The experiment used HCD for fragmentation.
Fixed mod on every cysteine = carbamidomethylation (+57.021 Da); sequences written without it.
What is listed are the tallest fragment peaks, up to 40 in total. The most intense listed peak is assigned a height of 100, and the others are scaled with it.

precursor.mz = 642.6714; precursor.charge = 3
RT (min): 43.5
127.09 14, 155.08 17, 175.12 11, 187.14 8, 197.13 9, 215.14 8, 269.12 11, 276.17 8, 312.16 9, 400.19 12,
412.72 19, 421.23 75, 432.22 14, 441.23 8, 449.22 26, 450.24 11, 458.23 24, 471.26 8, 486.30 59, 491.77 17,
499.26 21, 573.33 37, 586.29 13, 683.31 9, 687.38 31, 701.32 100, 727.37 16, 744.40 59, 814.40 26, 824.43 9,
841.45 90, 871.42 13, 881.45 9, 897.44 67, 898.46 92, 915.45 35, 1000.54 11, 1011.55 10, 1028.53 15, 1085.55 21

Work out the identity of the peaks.
127.09,internal-GP-CO
155.08,internal-GP
175.12,y_1+
187.14,internal-LT-CO
197.13,internal-LT-H2O
215.14,internal-LT
269.12,b_2-NH3+
276.17,y_2+
400.19,b_3+
412.72,y_8-NH3++
421.23,y_8++
441.23,y_9-NH3++
449.22,b_8-H2O++
458.23,b_8++
471.26,a_4+
486.30,y_4+
499.26,b_4+
573.33,y_5+
586.29,b_5+
683.31,b_6-H2O+
687.38,y_6+
701.32,b_6+
727.37,y_7-NH3+
744.40,y_7+
814.40,b_7+
824.43,y_8-NH3+
841.45,y_8+
881.45,y_9-NH3+
897.44,b_8-H2O+
898.46,y_9+
915.45,b_8+
1000.54,a_9+
1011.55,y_10+
1028.53,b_9+
1085.55,b_10+

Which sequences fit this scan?
RENVSDLTLGPGNSPITR
Conf.: confident
Next best: -